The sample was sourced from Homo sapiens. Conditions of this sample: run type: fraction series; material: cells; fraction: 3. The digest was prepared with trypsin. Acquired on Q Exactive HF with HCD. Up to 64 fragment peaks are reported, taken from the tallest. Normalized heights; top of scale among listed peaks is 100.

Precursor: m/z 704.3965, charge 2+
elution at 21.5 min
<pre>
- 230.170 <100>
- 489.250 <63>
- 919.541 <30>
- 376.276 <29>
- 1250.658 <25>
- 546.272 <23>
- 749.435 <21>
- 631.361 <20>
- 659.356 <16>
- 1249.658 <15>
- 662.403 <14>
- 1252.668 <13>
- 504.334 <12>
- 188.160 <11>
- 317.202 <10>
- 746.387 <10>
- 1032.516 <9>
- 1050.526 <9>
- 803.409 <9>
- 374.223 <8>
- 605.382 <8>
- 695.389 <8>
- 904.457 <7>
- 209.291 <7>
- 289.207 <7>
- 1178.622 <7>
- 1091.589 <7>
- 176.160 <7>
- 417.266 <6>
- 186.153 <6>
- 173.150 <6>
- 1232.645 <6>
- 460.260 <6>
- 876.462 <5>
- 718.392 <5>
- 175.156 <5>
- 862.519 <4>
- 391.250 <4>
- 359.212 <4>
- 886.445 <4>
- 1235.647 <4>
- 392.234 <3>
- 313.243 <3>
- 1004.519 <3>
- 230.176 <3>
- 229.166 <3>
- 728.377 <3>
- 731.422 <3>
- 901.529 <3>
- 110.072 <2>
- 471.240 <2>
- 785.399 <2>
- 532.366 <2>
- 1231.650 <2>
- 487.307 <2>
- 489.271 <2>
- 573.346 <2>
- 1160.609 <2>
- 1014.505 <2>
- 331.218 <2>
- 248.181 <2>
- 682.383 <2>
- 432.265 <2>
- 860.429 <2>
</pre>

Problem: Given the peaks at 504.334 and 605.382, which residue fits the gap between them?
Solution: The peaks are 101.048 apart, matching threonine (T) with residue mass 101.048.

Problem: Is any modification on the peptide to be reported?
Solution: Yes, specifically a TMT 6/10/11-plex tag on the N-terminus and a TMT 6/10/11-plex tag on K10.

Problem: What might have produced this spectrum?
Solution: [+229.1629]-SGDGLSGTQK[+229.1629] - 99%

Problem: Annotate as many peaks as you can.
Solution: whole tag (230.170); a1 (289.207); b1 (317.202); b2 (374.223); y1 (376.276); b3-H2O (471.240); y2-NH3 (487.307); b3 (489.250); y2 (504.334); b4 (546.272); y3 (605.382); a5 (631.361); b5 (659.356); y4 (662.403); p-H2O²⁺ (695.389); a6 (718.392); b6-H2O (728.377); y5-H2O (731.422); b6 (746.387); y5 (749.435); b7-H2O (785.399); b7 (803.409); y6 (862.519); a8 (876.462); b8-H2O (886.445); y7-H2O (901.529); b8 (904.457); y7 (919.541); a9 (1004.519); b9-H2O (1014.505); b9 (1032.516); y9 (1091.589)